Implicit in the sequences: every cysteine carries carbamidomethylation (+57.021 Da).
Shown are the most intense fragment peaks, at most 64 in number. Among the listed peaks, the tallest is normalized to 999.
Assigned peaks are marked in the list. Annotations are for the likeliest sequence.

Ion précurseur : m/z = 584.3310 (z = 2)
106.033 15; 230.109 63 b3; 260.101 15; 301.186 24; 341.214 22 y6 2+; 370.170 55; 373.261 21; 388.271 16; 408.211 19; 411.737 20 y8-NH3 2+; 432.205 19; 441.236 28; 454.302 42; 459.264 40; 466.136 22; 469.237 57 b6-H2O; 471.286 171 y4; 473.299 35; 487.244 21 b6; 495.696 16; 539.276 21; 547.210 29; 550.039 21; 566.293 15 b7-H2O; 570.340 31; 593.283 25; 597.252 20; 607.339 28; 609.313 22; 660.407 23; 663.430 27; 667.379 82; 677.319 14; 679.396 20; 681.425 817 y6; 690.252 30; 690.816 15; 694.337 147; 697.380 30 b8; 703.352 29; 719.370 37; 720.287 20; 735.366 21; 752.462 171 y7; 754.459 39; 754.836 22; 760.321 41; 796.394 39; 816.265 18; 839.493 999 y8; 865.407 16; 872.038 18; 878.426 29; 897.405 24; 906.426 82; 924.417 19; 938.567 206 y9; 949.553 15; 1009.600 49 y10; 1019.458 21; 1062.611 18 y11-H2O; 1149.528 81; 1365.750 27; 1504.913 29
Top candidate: SAAVSAPLPINK, 99%
Mods: none
Formula: C52H90N14O16
Calculated monoisotopic mass: 1166.6659 Da
Share of listed intensity explained: 63%
Bonds covered: 6 of 11
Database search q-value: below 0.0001
Source protein: Phenylalanine--tRNA ligase beta subunit (PDIGIT_LOCUS6074, A0A9W4UC95)
Protein positions: 375-386
Species: Periconia digitata
Observed mass: 1166.647 Da

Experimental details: The sample analysed here came from Periconia digitata. The sample: strain: Y3 (CNCM I-4278); material: mycelium. Proteolytic enzyme: trypsin. Measured on timsTOF Pro.